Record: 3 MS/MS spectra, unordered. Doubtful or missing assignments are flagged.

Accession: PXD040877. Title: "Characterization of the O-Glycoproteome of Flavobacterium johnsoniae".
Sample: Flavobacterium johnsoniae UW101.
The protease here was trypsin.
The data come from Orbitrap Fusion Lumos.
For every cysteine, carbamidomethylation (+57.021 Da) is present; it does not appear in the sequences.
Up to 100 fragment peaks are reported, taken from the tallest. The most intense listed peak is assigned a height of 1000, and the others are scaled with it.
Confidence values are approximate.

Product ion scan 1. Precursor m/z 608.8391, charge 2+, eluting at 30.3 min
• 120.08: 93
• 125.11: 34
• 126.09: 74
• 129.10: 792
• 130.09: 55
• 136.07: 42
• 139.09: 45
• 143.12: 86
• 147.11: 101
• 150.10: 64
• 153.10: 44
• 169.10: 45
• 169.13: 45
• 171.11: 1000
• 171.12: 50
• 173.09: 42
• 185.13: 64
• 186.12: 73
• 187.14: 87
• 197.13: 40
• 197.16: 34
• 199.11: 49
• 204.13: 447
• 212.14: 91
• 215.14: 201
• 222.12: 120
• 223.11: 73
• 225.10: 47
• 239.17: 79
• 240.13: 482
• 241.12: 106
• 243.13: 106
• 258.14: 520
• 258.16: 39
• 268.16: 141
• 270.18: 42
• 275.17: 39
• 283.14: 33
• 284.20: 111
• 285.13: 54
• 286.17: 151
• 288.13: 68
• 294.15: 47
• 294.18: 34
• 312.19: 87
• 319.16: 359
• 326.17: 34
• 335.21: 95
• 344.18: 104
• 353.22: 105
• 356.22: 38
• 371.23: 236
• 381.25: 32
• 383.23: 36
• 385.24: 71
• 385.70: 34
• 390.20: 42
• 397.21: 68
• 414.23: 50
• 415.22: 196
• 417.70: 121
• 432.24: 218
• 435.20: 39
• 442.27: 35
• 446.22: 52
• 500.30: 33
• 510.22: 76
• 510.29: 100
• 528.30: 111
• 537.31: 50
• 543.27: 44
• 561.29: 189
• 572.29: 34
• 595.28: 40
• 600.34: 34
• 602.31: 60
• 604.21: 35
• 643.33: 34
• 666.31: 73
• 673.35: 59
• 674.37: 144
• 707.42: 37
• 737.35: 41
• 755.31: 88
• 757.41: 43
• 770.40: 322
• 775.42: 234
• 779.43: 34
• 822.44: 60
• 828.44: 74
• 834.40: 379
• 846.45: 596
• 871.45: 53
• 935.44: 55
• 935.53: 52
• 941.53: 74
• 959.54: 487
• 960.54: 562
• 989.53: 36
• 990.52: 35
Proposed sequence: SK[+42.0106]IATLEIDGK 50%; alternatively [+42.0106]-SKIATLEIDGK 45%
The fragments leave the site open.
Organism: Flavobacterium johnsoniae
Ions assigned under the best match: 126.09 = Imm-K(ac)-NH3, 129.10 = y1-H2O, 130.09 = y1-NH3, 143.12 = Imm-K(ac), 147.11 = y1, 186.12 = y2-H2O, 204.13 = y2, 240.13 = b2-H2O, 241.12 = b2-NH3, 258.14 = b2, 268.16 = int IAT-H2O, 286.17 = int IAT, 319.16 = y3, 326.17 = int TLE-H2O, 344.18 = int TLE, 353.22 = b3-H2O, 356.22 = int LEI, 371.23 = b3, 414.23 = y4-H2O, 415.22 = y4-NH3, 432.24 = y4, 442.27 = b4, 543.27 = y5-H2O, 561.29 = y5, 674.37 = y6, 757.41 = y7-H2O, 775.42 = y7, 828.44 = y8-H2O, 846.45 = y8, 941.53 = y9-H2O, 959.54 = y9, 960.54 = y9 isotope
Another precursor seems to contribute: VALTPAGVSEM[+15.9949]K [z=2] - 171.11 = b2, 284.20 = b3, 294.15 = y2, 385.24 = b4, 510.22 = y4, 666.31 = y6, 737.35 = y7, 834.40 = y8, 935.44 = y9

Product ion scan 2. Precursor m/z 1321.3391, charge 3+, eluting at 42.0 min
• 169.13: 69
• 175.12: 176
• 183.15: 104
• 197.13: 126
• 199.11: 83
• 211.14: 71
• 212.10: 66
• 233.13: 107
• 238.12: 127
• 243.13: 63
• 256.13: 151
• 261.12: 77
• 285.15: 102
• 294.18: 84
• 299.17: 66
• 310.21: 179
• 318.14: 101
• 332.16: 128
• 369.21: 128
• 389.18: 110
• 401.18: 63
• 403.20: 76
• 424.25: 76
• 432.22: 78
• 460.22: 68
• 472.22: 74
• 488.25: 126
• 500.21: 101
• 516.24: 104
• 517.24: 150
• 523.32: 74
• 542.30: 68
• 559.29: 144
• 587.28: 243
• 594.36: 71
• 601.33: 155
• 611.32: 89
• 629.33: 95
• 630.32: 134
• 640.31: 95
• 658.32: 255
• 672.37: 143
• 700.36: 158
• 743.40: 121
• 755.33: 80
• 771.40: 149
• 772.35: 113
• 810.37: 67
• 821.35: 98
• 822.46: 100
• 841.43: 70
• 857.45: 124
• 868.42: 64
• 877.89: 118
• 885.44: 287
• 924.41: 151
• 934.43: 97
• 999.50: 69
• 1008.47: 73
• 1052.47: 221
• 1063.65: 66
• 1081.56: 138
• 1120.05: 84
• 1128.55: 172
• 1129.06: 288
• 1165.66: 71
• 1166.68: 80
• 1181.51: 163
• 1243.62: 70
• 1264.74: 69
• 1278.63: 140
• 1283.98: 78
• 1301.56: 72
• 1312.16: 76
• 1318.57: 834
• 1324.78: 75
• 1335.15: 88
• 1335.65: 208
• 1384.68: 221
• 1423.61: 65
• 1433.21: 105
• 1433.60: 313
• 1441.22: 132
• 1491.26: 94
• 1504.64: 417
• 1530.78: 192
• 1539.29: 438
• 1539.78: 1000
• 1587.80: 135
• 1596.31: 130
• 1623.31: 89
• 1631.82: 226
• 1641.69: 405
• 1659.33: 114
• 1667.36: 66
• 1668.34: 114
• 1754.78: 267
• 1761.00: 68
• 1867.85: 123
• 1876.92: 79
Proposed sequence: LPTGPYAANPVIVNALDKLFILHADHEQNCSTSTVR 99%
Elemental formula: C175H277N49O54S
Calculated mass: 3961.0156 Da
Matched intensity: 77%
Bond coverage: 21 of 35
Organism: Flavobacterium johnsoniae
Ions assigned: 169.13 = int PV-CO, 175.12 = y1, 183.15 = a2, 197.13 = int PV, 199.11 = int PT, 211.14 = b2, 212.10 = int NP, 233.13 = int PY-CO, 238.12 = int PTG-H2O, 256.13 = int PTG, 261.12 = int PY, 285.15 = int VNA, 294.18 = b3-H2O, 299.17 = int NAL, 310.21 = int PVI, 318.14 = int GPY, 332.16 = int PYA, 369.21 = b4, 389.18 = int GPYA, 403.20 = int PYAA, 424.25 = int NPVI, 516.24 = int PTGPY, 517.24 = int PYAAN, 523.32 = int PVIVN, 587.28 = int PTGPYA, 594.36 = int PVIVNA, 601.33 = a6, 611.32 = b6-H2O, 629.33 = b6, 672.37 = a7, 700.36 = b7, 743.40 = a8, 771.40 = b8, 810.37 = y7, 821.35 = y14^2, 857.45 = a9, 877.89 = y15^2, 885.44 = b9, 924.41 = y8, 934.43 = y16^2, 1052.47 = y9, 1081.56 = b11, 1120.05 = y19-NH3^2, 1128.55 = y19^2, 1129.06 = y19^2 isotope, 1181.51 = y10, 1318.57 = y11, 1335.15 = y23^2, 1335.65 = y23^2 isotope, 1384.68 = y24^2, 1433.60 = y12, 1441.22 = y25^2, 1504.64 = y13, 1530.78 = y27-NH3^2, 1539.29 = y27^2, 1539.78 = y27^2 isotope, 1587.80 = y28-NH3^2, 1596.31 = y28^2, 1623.31 = y29-NH3^2, 1631.82 = y29^2, 1641.69 = y14, 1754.78 = y15, 1867.85 = y16

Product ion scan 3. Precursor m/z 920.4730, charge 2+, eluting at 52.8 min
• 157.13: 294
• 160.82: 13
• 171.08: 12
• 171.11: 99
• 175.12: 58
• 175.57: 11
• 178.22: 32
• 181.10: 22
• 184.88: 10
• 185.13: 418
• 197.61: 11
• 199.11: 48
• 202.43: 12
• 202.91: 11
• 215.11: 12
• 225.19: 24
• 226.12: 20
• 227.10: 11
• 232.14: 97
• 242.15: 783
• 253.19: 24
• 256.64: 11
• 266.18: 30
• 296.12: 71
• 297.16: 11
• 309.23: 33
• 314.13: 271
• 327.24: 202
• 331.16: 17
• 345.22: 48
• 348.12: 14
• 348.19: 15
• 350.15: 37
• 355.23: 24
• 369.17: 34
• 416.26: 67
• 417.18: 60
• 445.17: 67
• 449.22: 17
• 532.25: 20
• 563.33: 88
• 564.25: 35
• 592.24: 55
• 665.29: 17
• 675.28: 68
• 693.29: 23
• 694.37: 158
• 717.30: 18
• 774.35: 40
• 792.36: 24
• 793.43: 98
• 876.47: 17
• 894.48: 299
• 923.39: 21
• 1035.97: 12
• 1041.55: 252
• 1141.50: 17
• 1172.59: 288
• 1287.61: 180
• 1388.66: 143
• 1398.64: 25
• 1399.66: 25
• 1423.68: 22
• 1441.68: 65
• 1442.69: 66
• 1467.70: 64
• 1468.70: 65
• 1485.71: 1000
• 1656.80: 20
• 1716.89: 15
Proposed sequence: ALGIPTDMFTVMFAIGR 99%
Elemental formula: C84H134N20O22S2
Calculated mass: 1838.9423 Da
Matched intensity: 86%
Bond coverage: 15 of 16
Organism: Flavobacterium johnsoniae
Ions assigned: 157.13 = a2, 171.11 = int LG, 175.12 = y1, 181.10 = int PT-H2O, 185.13 = b2, 199.11 = int PT, 215.11 = y2-NH3, 232.14 = y2, 242.15 = b3, 296.12 = int PTD-H2O, 314.13 = int PTD, 327.24 = a4, 345.22 = y3, 348.12 = int TDM, 348.19 = int FTV, 350.15 = int MFA, 355.23 = b4, 416.26 = y4, 445.17 = int PTDM, 449.22 = int VMFA, 563.33 = y5, 592.24 = int PTDMF, 693.29 = int PTDMFT, 694.37 = y6, 793.43 = y7, 876.47 = y8-H2O, 894.48 = y8, 1041.55 = y9, 1172.59 = y10, 1287.61 = y11, 1388.66 = y12, 1467.70 = y13-H2O, 1468.70 = y13-NH3, 1485.71 = y13